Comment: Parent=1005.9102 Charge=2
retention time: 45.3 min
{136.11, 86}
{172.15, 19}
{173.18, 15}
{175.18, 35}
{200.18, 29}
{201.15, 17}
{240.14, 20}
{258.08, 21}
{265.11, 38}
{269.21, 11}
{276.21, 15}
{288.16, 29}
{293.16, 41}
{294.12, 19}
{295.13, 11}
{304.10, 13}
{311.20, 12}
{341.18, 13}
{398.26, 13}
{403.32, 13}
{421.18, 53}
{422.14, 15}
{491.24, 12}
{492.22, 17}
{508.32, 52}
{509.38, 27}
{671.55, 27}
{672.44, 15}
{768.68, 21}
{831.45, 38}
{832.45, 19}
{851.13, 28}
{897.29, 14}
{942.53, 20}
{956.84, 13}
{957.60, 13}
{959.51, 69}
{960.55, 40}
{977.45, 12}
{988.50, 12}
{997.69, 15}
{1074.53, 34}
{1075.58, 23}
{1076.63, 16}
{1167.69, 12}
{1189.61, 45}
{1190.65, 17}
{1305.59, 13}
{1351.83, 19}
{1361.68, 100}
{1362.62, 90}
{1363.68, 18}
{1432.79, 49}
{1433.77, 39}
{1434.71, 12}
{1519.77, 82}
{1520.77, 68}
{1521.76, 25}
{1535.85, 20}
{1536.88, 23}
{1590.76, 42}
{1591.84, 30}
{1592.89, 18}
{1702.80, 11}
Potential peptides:
1) YEQASAGDDDQC(cam)YGYLR: 99%
Molecular formula: C84H119N23O33S
Calculated mass: 2009.8061 Da
Precursor error: -0.1 ppm
Source protein: CLU central domain-containing protein (TGME49_298010, S8FEI7)
Observed mass: 2009.806 Da
Order taken from the database: Y1-E2, G7-D8, G14-Y15
Assigned peaks:
{136.11, 86} [unassigned]
{172.15, 19} [unassigned]
{173.18, 15} [unassigned]
{175.18, 35} [y1]
{200.18, 29} [unassigned]
{201.15, 17} [unassigned]
{240.14, 20} [unassigned]
{258.08, 21} [unassigned]
{265.11, 38} [a2]
{269.21, 11} [unassigned]
{276.21, 15} [unassigned]
{288.16, 29} [y2]
{293.16, 41} [b2]
{294.12, 19} [unassigned]
{295.13, 11} [unassigned]
{304.10, 13} [unassigned]
{311.20, 12} [unassigned]
{341.18, 13} [unassigned]
{398.26, 13} [unassigned]
{403.32, 13} [b3-H2O]
{421.18, 53} [b3]
{422.14, 15} [b3 iso1]
{491.24, 12} [y4-NH3]
{492.22, 17} [b4]
{508.32, 52} [y4]
{509.38, 27} [unassigned]
{671.55, 27} [y5]
{672.44, 15} [y5 iso1]
{768.68, 21} [unassigned]
{831.45, 38} [y6]
{832.45, 19} [y6 iso1]
{851.13, 28} [y15-H2O++]
{897.29, 14} [unassigned]
{942.53, 20} [y7-NH3]
{956.84, 13} [unassigned]
{957.60, 13} [unassigned]
{959.51, 69} [y7]
{960.55, 40} [y7 iso1]
{977.45, 12} [unassigned]
{988.50, 12} [unassigned]
{997.69, 15} [unassigned]
{1074.53, 34} [y8]
{1075.58, 23} [y8 iso1]
{1076.63, 16} [unassigned]
{1167.69, 12} [unassigned]
{1189.61, 45} [y9]
{1190.65, 17} [y9 iso1]
{1305.59, 13} [unassigned]
{1351.83, 19} [unassigned]
{1361.68, 100} [y11]
{1362.62, 90} [y11 iso1]
{1363.68, 18} [unassigned]
{1432.79, 49} [y12]
{1433.77, 39} [y12 iso1]
{1434.71, 12} [unassigned]
{1519.77, 82} [y13]
{1520.77, 68} [y13 iso1]
{1521.76, 25} [unassigned]
{1535.85, 20} [unassigned]
{1536.88, 23} [unassigned]
{1590.76, 42} [y14]
{1591.84, 30} [y14 iso1]
{1592.89, 18} [unassigned]
{1702.80, 11} [unassigned]

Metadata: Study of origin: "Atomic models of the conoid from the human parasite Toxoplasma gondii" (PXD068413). The sample was prepared from Toxoplasma gondii. Protease used: trypsin. The experiment used Orbitrap Eclipse as its mass spectrometer. MS2 resolution: low (0.5 m/z tolerance).